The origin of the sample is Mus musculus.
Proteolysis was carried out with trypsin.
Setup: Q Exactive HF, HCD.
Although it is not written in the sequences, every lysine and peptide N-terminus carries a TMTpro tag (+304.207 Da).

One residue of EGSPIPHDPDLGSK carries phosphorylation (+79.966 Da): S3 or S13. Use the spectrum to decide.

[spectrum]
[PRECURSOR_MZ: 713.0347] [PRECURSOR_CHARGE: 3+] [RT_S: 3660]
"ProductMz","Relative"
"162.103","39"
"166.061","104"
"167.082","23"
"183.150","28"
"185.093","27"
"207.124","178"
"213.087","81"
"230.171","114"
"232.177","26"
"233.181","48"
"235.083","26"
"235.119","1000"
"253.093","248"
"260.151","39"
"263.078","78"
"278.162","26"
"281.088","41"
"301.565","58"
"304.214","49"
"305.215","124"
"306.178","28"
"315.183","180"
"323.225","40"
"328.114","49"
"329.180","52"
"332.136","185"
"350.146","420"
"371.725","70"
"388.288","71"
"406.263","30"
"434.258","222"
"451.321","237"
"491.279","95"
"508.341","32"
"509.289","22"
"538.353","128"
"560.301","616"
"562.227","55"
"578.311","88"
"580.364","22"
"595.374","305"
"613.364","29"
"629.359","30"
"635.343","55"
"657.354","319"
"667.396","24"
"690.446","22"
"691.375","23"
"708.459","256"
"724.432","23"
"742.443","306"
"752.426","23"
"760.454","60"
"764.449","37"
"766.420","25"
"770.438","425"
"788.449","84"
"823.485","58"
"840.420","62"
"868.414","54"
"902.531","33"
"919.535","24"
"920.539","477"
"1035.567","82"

The ions y(3) at 595.374, y(4) at 708.459 and y(6) at 920.539 fit S3 and not S13. With the modification at S3, the peptide reads EGS[+79.9663]PIPHDPDLGSK.

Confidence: 99%
Peak assignments:
* 451.321 = y(1)
* 538.353 = y(2)
* 595.374 = y(3)
* 708.459 = y(4)
* 823.485 = y(5)
* 920.539 = y(6)
* 1035.567 = y(7)
* 635.343 = y(9)++
* 434.258 = b(1)
* 491.279 = b(2)
* 868.414 = b(5)
* 690.446 = y(4)-H2O
* 902.531 = y(6)-H2O
* 560.301 = b(3)-H3PO4
* 657.354 = b(4)-H3PO4
* 770.438 = b(5)-H3PO4
* 406.263 = a(1)
* 840.420 = a(5)
* 185.093 = internal DP-CO
* 207.124 = internal PH-CO
* 213.087 = internal DP
* 235.119 = internal PH
* 253.093 = internal HD
* 328.114 = internal DPD
* 350.146 = internal PHD
* 562.227 = internal PHDPD
* 305.215 = intact tag